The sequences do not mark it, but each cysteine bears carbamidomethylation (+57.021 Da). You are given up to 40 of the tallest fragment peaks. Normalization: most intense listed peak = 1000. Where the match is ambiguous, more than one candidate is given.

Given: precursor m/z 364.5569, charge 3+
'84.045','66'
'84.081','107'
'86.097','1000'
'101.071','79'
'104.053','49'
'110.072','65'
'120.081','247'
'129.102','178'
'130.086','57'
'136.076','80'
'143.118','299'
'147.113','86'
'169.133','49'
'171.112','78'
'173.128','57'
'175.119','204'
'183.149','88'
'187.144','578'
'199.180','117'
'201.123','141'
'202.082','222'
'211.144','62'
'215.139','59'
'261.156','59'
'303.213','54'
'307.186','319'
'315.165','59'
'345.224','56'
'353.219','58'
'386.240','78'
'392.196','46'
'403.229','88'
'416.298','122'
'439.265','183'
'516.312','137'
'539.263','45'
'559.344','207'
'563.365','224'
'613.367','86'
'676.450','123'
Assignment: TLSNLFLKR
Probability correct: 0.99
PTMs: none
Elemental formula: C50H86N14O13
Mass error: -0.9 ppm
Intensity explained: 57%
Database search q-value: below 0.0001
From protein: Phosphoglucomutase-2 (100117450, A0A7M7LLI5)
Protein's organism: Nasonia vitripennis
Peak assignments: 84.081 is immonium K-NH3; 86.097 is immonium L/I; 120.081 is immonium F; 173.128 is internal LS-CO; 175.119 is y1; 187.144 is a2; 201.123 is internal LS; 202.082 is internal SN; 215.139 is b2; 303.213 is y2; 315.165 is internal LSN; 416.298 is y3; 439.265 is y7++; 563.365 is y4; 676.450 is y5

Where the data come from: The material is from Nasonia vitripennis. Protease: trypsin. Spectrometer: Q Exactive HF.